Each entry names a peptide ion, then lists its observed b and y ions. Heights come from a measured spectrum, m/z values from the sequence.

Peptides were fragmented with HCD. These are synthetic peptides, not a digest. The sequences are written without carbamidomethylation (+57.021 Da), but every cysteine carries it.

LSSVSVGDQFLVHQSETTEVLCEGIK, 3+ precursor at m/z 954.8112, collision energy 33
147.113 47 y1
159.113 44 y3++
201.123 45 b2
260.197 19 y2
288.155 19 b3
317.218 45 y3
446.261 26 y4
606.292 46 y5
719.376 30 y6
815.891 17 y14++
818.444 42 y7
921.967 20 y16++
947.487 24 y8
1048.534 34 y9
1117.044 19 y19++
1145.555 89 y20++
1149.582 45 y10
1195.089 24 y21++
1232.652 24 b12
1238.605 100 y22++
1278.625 23 y11
1365.657 62 y12
1630.774 71 y14
1729.843 34 y15

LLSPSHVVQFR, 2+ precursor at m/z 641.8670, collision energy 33
175.119 30 y1
227.175 49 b2
314.207 23 b3
322.187 9 y2
393.224 60 y6++
436.741 32 y7++
450.246 18 y3
485.267 97 y8++
528.783 100 y9++
549.314 51 y4
585.325 14 y10++
635.351 3 b6
648.383 49 y5
734.420 3 b7
785.442 32 y6
872.474 31 y7
969.526 97 y8
1056.558 79 y9
1169.643 4 y10

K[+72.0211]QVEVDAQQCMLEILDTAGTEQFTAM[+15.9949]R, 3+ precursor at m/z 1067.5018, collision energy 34
175.119 40 y1
322.154 16 y2
329.182 69 b2
393.191 20 y3
421.716 10 b7++
428.250 54 b3
485.746 12 b8++
494.239 29 y4
549.775 38 b9++
557.293 41 b4
641.308 23 y5
656.361 59 b5
769.366 28 y6
771.388 33 b6
842.425 28 b7
898.409 26 y7
970.484 40 b8
999.456 22 y8
1056.478 100 y9
1098.543 29 b9
1127.515 37 y10
1228.563 27 y11
1343.590 52 y12
1456.674 34 y13
1569.758 10 y14
1698.800 7 y15

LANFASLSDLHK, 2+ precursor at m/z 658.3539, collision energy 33
147.113 11 y1
185.128 32 b2
284.172 31 y2
299.171 45 b3
397.256 19 y3
435.738 1 y8++
446.240 9 b4
509.272 4 y9++
512.283 8 y4
517.277 3 b5
566.293 7 y10++
599.315 29 y5
601.812 3 y11++
604.309 1 b6
712.399 22 y6
799.431 84 y7
870.468 100 y8
1017.536 37 y9
1131.579 27 y10
1169.595 1 b11
1202.616 9 y11

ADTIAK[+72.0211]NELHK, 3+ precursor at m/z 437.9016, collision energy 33
147.113 25 y1
187.071 53 b2
284.172 48 y2
288.119 16 b3
397.256 20 y3
401.203 3 b4
420.732 17 y6++
456.251 42 y7++
512.793 10 y8++
526.298 13 y4
563.317 2 y9++
640.341 55 y5
840.457 39 y6
911.495 100 y7
1024.579 8 y8

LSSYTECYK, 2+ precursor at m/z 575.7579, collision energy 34
147.113 100 y1
201.123 80 b2
310.176 8 y2
470.207 31 y3
599.249 17 y4
700.297 58 y5
863.360 23 y6
950.392 80 y7
1037.424 60 y8

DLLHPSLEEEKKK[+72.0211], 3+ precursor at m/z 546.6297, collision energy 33
110.071 49 y1++
219.134 1 y1
229.118 43 b2
238.166 4 y3++
240.134 1 b4++
302.687 3 y4++
342.202 3 b3
347.229 4 y2
367.208 5 y5++
388.719 1 b7++
431.729 4 y6++
475.324 19 y3
479.261 27 b4
488.271 6 y7++
531.787 10 y8++
576.314 1 b5
580.314 100 y9++
604.366 20 y4
646.330 4 b11++
648.843 33 y10++
663.346 16 b6
705.385 11 y11++
710.378 3 b12++
733.409 31 y5
862.452 26 y6
905.473 11 b8
975.536 16 y7
1034.515 4 b9
1062.568 28 y8
1159.620 68 y9
1163.558 2 b10